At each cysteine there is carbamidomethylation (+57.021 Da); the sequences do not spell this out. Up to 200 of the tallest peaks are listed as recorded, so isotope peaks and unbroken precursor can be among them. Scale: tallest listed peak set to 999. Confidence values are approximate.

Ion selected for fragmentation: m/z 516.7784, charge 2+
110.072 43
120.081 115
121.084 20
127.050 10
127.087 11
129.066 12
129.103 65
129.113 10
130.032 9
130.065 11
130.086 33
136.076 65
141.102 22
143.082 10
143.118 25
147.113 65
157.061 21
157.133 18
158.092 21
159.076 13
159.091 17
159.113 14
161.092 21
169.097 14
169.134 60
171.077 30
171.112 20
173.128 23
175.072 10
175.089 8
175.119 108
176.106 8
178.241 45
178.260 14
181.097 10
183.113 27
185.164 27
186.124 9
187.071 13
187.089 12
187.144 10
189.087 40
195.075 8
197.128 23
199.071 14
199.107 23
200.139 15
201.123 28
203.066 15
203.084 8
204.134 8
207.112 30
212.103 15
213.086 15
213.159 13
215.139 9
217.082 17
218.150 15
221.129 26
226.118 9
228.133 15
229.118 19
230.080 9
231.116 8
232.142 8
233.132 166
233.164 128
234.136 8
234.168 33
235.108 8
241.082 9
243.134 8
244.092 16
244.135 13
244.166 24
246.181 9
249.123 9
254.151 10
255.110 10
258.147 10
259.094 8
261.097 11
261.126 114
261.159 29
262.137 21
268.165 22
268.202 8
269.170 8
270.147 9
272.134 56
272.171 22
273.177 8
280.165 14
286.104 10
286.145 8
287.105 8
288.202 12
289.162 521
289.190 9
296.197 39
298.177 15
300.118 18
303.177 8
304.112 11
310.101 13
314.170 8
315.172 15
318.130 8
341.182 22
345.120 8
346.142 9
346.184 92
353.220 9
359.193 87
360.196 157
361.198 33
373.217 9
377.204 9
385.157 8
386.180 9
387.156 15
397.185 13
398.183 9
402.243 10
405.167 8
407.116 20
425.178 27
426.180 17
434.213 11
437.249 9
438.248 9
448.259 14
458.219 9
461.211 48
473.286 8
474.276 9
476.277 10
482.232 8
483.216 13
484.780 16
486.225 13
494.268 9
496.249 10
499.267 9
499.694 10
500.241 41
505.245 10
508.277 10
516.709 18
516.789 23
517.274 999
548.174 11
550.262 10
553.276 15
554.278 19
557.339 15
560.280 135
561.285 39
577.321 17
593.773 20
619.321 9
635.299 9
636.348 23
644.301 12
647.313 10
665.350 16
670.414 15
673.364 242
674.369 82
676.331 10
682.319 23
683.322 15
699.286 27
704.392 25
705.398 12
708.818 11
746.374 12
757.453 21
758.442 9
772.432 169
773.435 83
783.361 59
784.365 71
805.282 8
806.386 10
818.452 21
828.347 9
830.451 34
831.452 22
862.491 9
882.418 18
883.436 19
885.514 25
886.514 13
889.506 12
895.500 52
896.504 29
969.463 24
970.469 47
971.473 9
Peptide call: M[+15.9949]LVIVDNGR, 99%
Modified residues: oxidation on M1; Chemical formula: C43H77N13O14S; Precursor mass error: -1.1 ppm; Explained intensity: 25%; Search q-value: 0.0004; Source protein: BREX-3 system P-loop-containing protein BrxF (Moth_0637, Q2RKS4); Protein positions: 17-25; Neutral mass: 1031.542 Da; Order taken from the database: none
Matched peaks: imm. R 129.113; y1-NH3 158.092; y1 175.119; b2-CH4SO 197.128; y2 232.142; a2 233.132; a2 13C 234.136; b2 261.126; b3-CH4SO 296.197; y3 346.184; b3 360.196; b3 13C 361.198; y4 461.211; p-CH4SO²⁺ 484.780; y5 560.280; y5 13C 561.285; y6 673.364; y6 13C 674.369; y7 772.432; y7 13C 773.435; y8 885.514; y8 13C 886.514
Looks chimeric with: LFTSESVTEGHPDK (3+), giving y1 147.113; b2 261.159; y3 359.193; y4 496.249; y5 553.276; y6 682.319; y7 783.361; y9 969.463

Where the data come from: Origin (species): Moorella thermoacetica ATCC 39073. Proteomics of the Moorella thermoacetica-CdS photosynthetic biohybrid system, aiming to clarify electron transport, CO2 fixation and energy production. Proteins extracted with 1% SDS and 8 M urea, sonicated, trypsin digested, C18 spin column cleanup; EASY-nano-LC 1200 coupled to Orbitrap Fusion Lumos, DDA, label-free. The sample: strain: ATCC 39073. Digested with trypsin. Spectra were acquired by HCD fragmentation; the instrument was Orbitrap Fusion Lumos.